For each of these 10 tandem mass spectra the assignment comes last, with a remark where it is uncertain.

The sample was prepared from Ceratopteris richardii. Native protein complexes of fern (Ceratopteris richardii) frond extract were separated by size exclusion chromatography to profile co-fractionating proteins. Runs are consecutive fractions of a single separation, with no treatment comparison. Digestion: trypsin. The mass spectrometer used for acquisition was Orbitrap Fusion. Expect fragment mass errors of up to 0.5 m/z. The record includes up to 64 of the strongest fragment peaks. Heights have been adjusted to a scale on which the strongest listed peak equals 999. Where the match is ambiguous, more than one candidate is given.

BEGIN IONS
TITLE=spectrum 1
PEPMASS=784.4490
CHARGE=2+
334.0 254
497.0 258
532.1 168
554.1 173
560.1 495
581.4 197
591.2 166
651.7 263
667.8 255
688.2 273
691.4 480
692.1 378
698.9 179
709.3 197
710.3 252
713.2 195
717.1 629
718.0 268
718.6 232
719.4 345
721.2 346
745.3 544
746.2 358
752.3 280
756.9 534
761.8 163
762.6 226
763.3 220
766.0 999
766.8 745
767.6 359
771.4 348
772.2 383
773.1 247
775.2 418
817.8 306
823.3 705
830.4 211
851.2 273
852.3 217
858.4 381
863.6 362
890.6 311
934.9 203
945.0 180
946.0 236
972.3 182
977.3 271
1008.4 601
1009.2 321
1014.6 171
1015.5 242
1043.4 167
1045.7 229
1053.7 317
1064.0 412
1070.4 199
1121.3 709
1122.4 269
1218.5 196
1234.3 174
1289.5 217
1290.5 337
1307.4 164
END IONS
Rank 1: VAILGAAGGIGQPLAM[Oxidation]L (confident)
Mass error: +2.0 ppm
Matched intensity: 25%
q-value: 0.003
Species: Ceratopteris richardii
Peaks accounted for: a6 = 497.0 | y5 = 560.1 | y6 = 688.2 | b9 = 710.3 | y7 = 745.3 | p-H2O^2 = 775.2 | b10 = 823.3 | y8 = 858.4 | y10 = 972.3 | b12 = 1008.4 | b12 13C = 1009.2 | y11 = 1043.4 | b14 = 1218.5 | b15 = 1289.5

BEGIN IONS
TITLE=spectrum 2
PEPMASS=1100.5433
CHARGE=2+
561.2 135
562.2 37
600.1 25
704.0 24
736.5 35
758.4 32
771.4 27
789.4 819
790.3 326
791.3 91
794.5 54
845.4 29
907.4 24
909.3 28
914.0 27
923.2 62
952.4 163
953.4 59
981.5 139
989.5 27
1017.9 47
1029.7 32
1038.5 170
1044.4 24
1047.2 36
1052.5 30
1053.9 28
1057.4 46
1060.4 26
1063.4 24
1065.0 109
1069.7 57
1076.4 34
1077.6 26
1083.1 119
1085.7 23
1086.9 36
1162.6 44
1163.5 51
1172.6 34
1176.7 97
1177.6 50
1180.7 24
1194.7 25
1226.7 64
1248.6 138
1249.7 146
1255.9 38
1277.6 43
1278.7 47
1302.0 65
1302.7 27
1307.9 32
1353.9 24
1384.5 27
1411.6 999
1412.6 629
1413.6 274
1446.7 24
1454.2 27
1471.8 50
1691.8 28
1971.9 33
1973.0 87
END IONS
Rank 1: IAGGPLGEVEDPLYPGGSFDPL (probable)
Mass error: -0.7 ppm
Matched intensity: 60%
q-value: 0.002
Peaks accounted for: y5-NH3 = 561.2 | y5-NH3 13C = 562.2 | y8-H2O = 771.4 | y8 = 789.4 | y8 13C = 790.3 | b9 = 794.5 | y9 = 952.4 | y9 13C = 953.4 | b11 = 1038.5 | y11 = 1162.6 | b13 = 1248.6 | y12 = 1277.6 | b14 = 1411.6 | b14 13C = 1412.6 | b20 = 1971.9

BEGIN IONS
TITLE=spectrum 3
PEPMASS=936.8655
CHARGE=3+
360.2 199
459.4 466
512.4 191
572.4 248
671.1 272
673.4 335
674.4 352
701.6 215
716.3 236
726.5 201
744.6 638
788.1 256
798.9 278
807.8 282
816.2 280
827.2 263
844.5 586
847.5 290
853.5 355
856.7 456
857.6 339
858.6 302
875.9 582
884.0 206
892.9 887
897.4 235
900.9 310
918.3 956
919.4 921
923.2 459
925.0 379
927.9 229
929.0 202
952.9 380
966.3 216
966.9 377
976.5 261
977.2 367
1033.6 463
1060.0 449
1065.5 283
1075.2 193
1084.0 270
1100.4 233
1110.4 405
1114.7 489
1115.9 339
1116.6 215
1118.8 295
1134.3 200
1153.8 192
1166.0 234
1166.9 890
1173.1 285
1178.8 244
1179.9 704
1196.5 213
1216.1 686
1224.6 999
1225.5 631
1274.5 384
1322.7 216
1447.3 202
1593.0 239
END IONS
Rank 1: VSQLNTPLVIIAEDVTGEALATLVVNK at M+1 (confident)
Matched intensity: 27%
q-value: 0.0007
Species: Ceratopteris richardii
Peaks accounted for: y3 = 360.2 | y4 = 459.4 | y5 = 572.4 | y6 = 673.4 | y7-H2O = 726.5 | y7 = 744.6 | b15-H2O^2 = 788.1 | b16^2 = 847.5 | b8 = 853.5 | b17^2 = 875.9 | b19^2 = 976.5 | y11 = 1114.7 | b22^2 = 1118.8 | b11 = 1178.8 | b24^2 = 1224.6 | b25^2 = 1274.5 | b15 = 1593.0

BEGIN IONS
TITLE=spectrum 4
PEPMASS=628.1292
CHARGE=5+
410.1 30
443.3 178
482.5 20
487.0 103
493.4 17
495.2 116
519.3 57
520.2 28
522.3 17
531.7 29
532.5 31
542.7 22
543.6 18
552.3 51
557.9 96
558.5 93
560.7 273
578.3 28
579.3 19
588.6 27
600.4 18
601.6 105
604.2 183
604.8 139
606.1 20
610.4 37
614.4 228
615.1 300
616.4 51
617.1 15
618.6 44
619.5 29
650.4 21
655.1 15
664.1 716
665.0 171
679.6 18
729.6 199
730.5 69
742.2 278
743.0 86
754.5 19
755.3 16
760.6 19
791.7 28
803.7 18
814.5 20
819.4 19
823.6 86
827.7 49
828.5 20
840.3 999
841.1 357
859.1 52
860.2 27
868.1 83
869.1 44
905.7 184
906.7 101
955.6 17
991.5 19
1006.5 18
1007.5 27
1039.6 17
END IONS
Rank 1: HIQHLAGVEELVMPVPAFNVINGGSHAGNK at M+1 (likely); or HIQHLAGVEELVMPVPAFNVIN[Deamidated]GGSHAGNK (unlikely)
Species: Ceratopteris richardii
Peaks accounted for, assuming the first: y15^3 = 495.2 | b10^2 = 557.9 | y18^3 = 604.2 | b11^2 = 614.4 | b12^2 = 664.1 | b13^2 = 729.6 | y15^2 = 742.2 | b15^2 = 827.7 | y17^2 = 840.3 | y18^2 = 905.7

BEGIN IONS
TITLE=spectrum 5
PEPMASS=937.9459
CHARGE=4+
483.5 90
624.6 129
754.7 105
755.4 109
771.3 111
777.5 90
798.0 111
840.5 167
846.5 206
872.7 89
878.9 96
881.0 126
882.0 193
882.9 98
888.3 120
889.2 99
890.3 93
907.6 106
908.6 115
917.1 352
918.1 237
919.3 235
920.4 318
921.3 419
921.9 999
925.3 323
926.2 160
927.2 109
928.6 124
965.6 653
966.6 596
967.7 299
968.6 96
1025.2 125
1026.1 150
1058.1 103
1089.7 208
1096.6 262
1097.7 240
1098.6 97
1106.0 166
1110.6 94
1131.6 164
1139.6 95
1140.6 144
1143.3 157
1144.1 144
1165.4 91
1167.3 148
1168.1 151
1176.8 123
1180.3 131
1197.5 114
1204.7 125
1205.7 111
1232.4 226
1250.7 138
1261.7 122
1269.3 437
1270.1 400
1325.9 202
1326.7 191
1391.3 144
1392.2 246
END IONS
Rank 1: RPEEIGAGDQGHM[Oxidation]FGYATDETEELMPLSHVLATK at M+3 (confident)
Matched intensity: 27%
Species: Ceratopteris richardii
Peaks accounted for: y9^2 = 483.5 | y7 = 755.4 | b17^2 = 917.1 | b9 = 925.3 | b9 13C = 926.2 | y9 = 965.6 | b19^2 = 1025.2 | b20^2 = 1089.7 | y10 = 1096.6 | b11 = 1110.6 | y21^2 = 1176.8 | b22^2 = 1204.7 | b23^2 = 1269.3 | b24^2 = 1325.9 | b25^2 = 1391.3

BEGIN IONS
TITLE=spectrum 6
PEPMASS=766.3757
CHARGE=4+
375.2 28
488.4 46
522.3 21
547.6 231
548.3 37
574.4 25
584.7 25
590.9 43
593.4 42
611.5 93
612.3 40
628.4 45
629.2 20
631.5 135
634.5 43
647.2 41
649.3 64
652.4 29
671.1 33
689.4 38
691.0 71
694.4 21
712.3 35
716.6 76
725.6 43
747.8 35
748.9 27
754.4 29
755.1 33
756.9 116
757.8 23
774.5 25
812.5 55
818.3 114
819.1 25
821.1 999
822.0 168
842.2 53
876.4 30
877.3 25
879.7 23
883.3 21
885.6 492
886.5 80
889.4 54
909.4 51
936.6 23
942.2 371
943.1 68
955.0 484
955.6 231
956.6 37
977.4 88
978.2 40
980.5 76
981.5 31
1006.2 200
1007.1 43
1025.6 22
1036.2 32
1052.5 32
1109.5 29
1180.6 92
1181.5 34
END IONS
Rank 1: SLPELAYDYGALEPYISGEIMELHHSK (confident)
Mass error: -0.2 ppm
Matched intensity: 59%
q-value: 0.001
Species: Ceratopteris richardii
Peaks accounted for: b5-H2O = 522.3 | y14^3 = 547.6 | b6 = 611.5 | b6 13C = 612.3 | b7 = 774.5 | y21^3 = 818.3 | y14^2 = 821.1 | y15^2 = 885.6 | b8 = 889.4 | y16^2 or b17^2 = 942.2 | y25^3 = 955.0 | y17^2 or y8-NH3 = 977.4 | y18^2 = 1006.2 | b9 = 1052.5 | b10 = 1109.5 | y10 or b11 = 1180.6

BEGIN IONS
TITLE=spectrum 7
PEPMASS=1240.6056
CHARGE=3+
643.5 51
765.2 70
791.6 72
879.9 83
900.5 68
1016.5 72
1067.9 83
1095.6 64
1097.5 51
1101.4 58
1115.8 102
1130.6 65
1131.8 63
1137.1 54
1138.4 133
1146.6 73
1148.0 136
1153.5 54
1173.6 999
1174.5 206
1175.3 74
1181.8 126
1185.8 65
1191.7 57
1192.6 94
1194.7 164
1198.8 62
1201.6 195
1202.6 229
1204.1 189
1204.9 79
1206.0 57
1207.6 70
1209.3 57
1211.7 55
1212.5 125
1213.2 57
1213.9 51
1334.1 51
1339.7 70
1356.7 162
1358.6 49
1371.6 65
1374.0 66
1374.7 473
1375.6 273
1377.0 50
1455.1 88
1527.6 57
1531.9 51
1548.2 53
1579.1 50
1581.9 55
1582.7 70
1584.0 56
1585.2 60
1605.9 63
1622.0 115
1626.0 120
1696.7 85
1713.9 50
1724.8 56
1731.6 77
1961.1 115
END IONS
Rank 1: IN[Deamidated]GLAGVGEGNDLYPGGQYFDPLGLADDPETLAELK (possible); or INGLAGVGEGN[Deamidated]DLYPGGQYFDPLGLADDPETLAELK (possible)
Species: Ceratopteris richardii
Peaks accounted for, assuming the first: y15^2 = 791.6 | y8 = 900.5 | y19^2 = 1067.9 | y10 = 1130.6 | y22^2 = 1173.6 | b24-H2O^2 or b13-NH3 = 1194.7 | y11 = 1201.6 | b13 = 1211.7 | b14-H2O = 1356.7 | y13 = 1371.6 | b14 = 1374.7 | b14 13C = 1375.6 | y27^2 = 1455.1 | y15 = 1581.9 | b32-H2O^2 = 1622.0 | y31^2 = 1626.0 | y16 = 1696.7 | b18 = 1713.9

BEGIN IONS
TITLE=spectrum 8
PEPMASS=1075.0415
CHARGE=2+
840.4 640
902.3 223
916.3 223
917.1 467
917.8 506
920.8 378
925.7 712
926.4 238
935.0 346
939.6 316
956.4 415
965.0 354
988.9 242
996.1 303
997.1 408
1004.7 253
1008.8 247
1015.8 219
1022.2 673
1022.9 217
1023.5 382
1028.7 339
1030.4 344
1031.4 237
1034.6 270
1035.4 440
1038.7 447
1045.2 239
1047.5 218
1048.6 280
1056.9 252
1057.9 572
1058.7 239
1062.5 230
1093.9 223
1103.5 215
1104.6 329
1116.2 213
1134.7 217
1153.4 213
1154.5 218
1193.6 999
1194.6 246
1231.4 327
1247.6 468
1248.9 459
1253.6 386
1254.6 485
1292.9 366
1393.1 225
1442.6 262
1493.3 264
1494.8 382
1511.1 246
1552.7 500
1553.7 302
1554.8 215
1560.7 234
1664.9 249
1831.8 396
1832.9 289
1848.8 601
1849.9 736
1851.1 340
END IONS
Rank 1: none found

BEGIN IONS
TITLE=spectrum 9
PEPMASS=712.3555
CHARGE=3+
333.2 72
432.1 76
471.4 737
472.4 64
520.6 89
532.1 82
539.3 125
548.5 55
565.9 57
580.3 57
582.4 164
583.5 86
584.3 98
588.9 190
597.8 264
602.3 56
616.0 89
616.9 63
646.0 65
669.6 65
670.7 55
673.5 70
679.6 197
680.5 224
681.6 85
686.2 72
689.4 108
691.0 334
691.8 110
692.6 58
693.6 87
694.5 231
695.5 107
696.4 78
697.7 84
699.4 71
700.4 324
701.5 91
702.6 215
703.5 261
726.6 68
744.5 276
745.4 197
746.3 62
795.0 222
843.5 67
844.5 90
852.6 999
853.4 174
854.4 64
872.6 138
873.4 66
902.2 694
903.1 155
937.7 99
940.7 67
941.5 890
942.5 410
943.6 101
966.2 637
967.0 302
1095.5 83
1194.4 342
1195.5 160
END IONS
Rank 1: none found

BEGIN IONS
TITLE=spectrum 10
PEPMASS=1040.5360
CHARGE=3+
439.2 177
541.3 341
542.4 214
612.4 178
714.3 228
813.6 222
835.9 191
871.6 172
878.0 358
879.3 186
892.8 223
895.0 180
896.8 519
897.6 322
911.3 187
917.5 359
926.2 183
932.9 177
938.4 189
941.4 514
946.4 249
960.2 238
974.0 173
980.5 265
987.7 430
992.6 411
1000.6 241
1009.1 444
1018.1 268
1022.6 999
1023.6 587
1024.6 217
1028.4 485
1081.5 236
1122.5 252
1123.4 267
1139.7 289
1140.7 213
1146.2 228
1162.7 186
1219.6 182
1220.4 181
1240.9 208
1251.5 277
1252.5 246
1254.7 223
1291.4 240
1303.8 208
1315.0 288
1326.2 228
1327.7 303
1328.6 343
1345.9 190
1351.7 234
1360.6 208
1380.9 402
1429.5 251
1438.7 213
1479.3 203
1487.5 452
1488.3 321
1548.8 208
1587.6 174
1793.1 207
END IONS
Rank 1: unassigned